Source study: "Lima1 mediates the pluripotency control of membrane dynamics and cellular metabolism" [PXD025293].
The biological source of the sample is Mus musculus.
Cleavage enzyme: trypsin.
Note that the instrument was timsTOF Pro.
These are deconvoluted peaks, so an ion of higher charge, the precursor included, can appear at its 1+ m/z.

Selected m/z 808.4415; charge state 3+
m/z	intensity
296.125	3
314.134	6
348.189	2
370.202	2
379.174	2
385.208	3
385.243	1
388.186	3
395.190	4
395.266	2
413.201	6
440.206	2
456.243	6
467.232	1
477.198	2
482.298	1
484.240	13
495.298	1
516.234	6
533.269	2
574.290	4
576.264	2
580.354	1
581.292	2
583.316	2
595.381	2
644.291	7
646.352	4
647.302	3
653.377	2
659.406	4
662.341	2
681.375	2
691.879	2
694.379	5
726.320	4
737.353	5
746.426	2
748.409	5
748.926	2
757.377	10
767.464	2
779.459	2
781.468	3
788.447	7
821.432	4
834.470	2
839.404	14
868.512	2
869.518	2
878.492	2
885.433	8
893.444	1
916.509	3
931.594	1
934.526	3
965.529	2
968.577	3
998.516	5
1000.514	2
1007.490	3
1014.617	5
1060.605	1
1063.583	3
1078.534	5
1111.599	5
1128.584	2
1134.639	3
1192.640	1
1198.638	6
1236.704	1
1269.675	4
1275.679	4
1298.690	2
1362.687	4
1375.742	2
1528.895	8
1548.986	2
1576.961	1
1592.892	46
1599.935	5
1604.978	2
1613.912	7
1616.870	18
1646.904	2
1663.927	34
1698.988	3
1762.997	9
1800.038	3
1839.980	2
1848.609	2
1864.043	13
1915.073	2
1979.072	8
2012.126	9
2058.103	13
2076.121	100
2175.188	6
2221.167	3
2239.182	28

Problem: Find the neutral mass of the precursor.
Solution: Using (m/z − 1.00728) × 3, the mass is 2422.303 Da.

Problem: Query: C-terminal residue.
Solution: Arginine, i.e. R.

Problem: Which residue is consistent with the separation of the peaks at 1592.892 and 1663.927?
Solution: A gap of 71.035 fits alanine (A), residue mass 71.037.

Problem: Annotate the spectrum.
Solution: 314.134 (y5-NH3(2+)), 348.189 (b3), 379.174 (y3), 385.243 (internal LLAS), 395.266 (internal APLL), 413.201 (internal PDTV), 477.198 (internal YPDT), 482.298 (internal PLLAS), 484.240 (internal PDTVA), 516.234 (y4), 581.292 (internal PDTVAP), 595.381 (internal PLLASI), 644.291 (y5), 691.879 (y12(2+)), 757.377 (y6), 821.432 (y7-CH4SO), 885.433 (y7), 998.516 (y8), 1111.599 (y9), 1134.639 (y10-CH4SO), 1198.638 (y10), 1269.675 (y11), 1528.895 (y14-CH4SO), 1592.892 (y14), 1599.935 (y15-CH4SO), 1646.904 (y15-NH3), 1663.927 (y15), 1698.988 (y16-CH4SO), 1762.997 (y16), 1800.038 (y17-CH4SO), 1864.043 (y17), 1915.073 (y18-CH4SO), 1979.072 (y18), 2012.126 (y19-CH4SO), 2058.103 (y19-H2O), 2076.121 (y19), 2175.188 (y20-CH4SO), 2221.167 (y20-H2O), 2239.182 (y20)

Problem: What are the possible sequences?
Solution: ALYPDTVAPLLASILQLQHGM[Oxidation]R
Certainty: secure, 99%

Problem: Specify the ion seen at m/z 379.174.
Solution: m/z 379.174 is y3: the last 3 residues (GMR), charge 1+.

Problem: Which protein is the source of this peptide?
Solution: Midasin (Mdn1, A2ANY6), residues 3383 to 3404.